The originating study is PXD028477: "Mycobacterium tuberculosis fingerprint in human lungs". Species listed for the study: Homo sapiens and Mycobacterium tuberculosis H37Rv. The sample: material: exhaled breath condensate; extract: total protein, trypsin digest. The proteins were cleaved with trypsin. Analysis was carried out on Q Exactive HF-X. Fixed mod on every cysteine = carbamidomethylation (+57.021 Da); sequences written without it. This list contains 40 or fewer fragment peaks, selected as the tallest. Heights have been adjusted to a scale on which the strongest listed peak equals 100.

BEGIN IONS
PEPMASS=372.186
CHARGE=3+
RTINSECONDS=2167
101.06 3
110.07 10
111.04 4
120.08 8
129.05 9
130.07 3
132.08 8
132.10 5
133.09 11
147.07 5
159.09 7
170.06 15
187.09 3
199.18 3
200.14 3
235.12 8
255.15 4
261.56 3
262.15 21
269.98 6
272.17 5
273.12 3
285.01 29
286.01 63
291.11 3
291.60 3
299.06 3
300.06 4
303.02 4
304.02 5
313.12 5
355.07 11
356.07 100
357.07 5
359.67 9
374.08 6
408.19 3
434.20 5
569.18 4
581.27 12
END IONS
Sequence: WLPHFGDSR
How sure: very high
Share of listed intensity explained: 19%
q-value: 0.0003
Protein: ESX-5 secretion system protein EccC5 (eccC5, P9WNA5)
Residues: 267-275
Organism: Mycobacterium tuberculosis
Precursor neutral mass: 1113.536 Da
Interpreted peaks:
imm. H	110.07
imm. F	120.08
imm. W	159.09
y2	262.15
a2	272.17
y6++	359.67
y7++	408.19
y4	434.20
y5	581.27